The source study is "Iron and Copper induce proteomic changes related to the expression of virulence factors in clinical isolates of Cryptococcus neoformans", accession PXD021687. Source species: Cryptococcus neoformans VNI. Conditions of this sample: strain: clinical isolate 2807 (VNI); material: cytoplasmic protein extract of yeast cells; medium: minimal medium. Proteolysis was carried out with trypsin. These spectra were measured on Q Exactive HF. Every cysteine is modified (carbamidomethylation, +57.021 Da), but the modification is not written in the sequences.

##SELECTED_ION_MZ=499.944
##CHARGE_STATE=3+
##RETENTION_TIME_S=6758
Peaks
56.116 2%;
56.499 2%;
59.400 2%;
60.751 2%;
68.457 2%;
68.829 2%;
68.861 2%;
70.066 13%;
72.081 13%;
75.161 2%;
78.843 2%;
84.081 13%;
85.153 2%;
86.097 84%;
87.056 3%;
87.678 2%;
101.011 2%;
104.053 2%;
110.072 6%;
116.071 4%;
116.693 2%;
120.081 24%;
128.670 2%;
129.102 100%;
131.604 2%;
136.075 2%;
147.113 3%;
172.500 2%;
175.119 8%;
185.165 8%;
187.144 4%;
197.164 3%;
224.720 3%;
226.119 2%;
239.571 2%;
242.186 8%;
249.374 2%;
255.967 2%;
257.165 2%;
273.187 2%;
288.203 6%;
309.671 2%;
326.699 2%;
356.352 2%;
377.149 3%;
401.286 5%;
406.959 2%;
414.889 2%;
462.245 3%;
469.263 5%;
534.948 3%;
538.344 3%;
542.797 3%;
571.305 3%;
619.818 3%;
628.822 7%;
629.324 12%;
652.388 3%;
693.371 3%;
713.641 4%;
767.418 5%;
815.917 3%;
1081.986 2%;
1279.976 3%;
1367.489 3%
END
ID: IKDGFGLDNHLLR (99%)
Modified residues: none
Formula: C67H108N20O19
Explained intensity: 44%
Backbone bonds with an ion: 11 of 12
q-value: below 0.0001
Source protein: Glucose-methanol-choline oxidoreductase (CNAG_05258, J9VS38)
Location: 323-335
Observed mass: 1496.810 Da
Residues whose order the peaks leave open: G6-L7
Fragment matches: 86.097 -> L/I immonium, 120.081 -> F immonium, 84.081 -> K-NH3 immonium, 242.186 -> b2, 175.119 -> y1, 628.822 -> y11++, 110.072 -> H immonium, 288.203 -> y2, 469.263 -> y8++, 401.286 -> y3, 767.418 -> y6, 571.305 -> y10++, 652.388 -> y5, 87.056 -> N immonium, 462.245 -> y12+++, 619.818 -> y11-H2O++, 542.797 -> y9++, 538.344 -> y4, 326.699 -> y5++